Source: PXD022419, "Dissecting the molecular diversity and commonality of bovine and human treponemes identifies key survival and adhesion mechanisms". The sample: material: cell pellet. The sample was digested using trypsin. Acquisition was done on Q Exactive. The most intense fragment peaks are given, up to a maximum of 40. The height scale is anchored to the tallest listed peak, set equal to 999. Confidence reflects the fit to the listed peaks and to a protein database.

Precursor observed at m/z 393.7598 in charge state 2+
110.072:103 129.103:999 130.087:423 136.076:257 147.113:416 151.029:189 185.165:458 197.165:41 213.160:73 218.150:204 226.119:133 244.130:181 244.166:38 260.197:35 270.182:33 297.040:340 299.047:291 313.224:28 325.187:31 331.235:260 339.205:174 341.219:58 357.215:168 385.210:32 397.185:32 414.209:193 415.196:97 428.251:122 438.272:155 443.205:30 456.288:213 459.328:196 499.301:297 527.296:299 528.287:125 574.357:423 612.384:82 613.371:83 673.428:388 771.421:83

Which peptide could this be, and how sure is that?
IVDKLAK (99%)

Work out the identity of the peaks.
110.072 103 none
129.103 999 y1-H2O
130.087 423 y1-NH3
136.076 257 none
147.113 416 y1
151.029 189 none
185.165 458 a2
197.165 41 none
213.160 73 b2
218.150 204 y2
226.119 133 none
244.130 181 int. DK
244.166 38 none
260.197 35 none
270.182 33 none
297.040 340 none
299.047 291 none
313.224 28 y3-H2O
325.187 31 none
331.235 260 y3
339.205 174 none
341.219 58 none
357.215 168 int. DKL
385.210 32 none
397.185 32 none
414.209 193 none
415.196 97 none
428.251 122 int. DKLA
438.272 155 b4-H2O
443.205 30 none
456.288 213 b4
459.328 196 y4
499.301 297 none
527.296 299 none
528.287 125 none
574.357 423 y5
612.384 82 none
613.371 83 none
673.428 388 y6
771.421 83 none

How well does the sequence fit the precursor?
Referenced to the computed m/z of 393.7578, the error is +5.0 ppm.

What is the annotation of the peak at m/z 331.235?
Assignment for m/z 331.235: y3, i.e. the last 3 residues (LAK), charge 1+.

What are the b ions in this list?
b2 and b4.

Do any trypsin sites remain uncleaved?
1, on the C-terminal side of K4.